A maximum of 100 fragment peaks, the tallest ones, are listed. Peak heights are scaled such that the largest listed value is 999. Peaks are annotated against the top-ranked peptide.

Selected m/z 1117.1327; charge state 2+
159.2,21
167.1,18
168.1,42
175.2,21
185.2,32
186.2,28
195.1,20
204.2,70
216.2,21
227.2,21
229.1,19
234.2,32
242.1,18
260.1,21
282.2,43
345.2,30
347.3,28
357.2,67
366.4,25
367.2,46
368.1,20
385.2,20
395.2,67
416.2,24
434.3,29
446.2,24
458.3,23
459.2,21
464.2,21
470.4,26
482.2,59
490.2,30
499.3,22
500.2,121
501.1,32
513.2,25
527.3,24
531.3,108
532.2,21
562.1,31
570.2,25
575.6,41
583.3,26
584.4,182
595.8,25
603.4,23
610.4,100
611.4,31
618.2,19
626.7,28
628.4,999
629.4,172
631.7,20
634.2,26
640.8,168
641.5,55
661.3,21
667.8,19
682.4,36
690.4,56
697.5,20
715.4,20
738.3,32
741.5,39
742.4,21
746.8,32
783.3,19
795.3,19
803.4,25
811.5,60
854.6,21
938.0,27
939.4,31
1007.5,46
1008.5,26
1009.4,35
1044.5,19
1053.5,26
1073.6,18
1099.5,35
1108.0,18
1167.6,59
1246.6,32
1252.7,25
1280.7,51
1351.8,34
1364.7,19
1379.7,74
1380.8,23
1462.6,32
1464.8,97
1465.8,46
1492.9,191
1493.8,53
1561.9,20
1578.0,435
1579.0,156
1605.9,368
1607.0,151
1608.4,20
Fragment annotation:
ion	m/z
y2 +SK	234.2
y3 +L	347.3
y4 +S	434.3
y5 +P	531.3
y6 +P	628.4
y7 +I	741.5
y8 +L	854.6
b3 +SLR	357.2
b5 +PE	583.3
b6 +V	682.4
b7 +E	811.5
b9 +QN	1053.5
b10 +N	1167.6
b10++	584.4
b11 +L	1280.7
b11++	640.8
b12 +V	1379.7
b13 +L	1492.9
b14 +I	1605.9
y2-H2O	216.2
y4-H2O	416.2
y5-H2O	513.2
y6-H2O	610.4
a12	1351.8
a13	1464.8
a14	1578.0
y5 M+1	532.2
y6 M+1	629.4
y7 M+1	742.4
b12 M+1	1380.8
b13 M+1	1493.8
b14 M+1	1607.0
Rank 1: SLRPEVEQNNLVLIPPSLSK 99%
PTMs: none; Formula: C99H169N27O31; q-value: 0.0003; Taxon: Mus musculus; Measured neutral mass: 2232.251 Da; Residues whose order the peaks leave open: S1-R3, P4-E5, Q8-N9, S19-K20

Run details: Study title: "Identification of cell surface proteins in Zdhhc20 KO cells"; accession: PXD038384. Species sampled: Mus musculus. ZDHHC20, a palmitoyl transferase found in an shRNA screen to promote the metastatic outgrowth of pancreatic cancer cells, was knocked out by CRISPR/Cas9 in mouse pancreatic cancer cells. The cell surface proteome of the knockout cells was compared with that of the parental cells. Sample details: material: pancreatic cancer cells; genotype: wild type (parental); extract: cell surface biotinylation enrichment. Protein digestion was performed with trypsin. Precursors were fragmented using HCD; instrument: Orbitrap Fusion Lumos. Fragment m/z values are accurate only to about 0.5.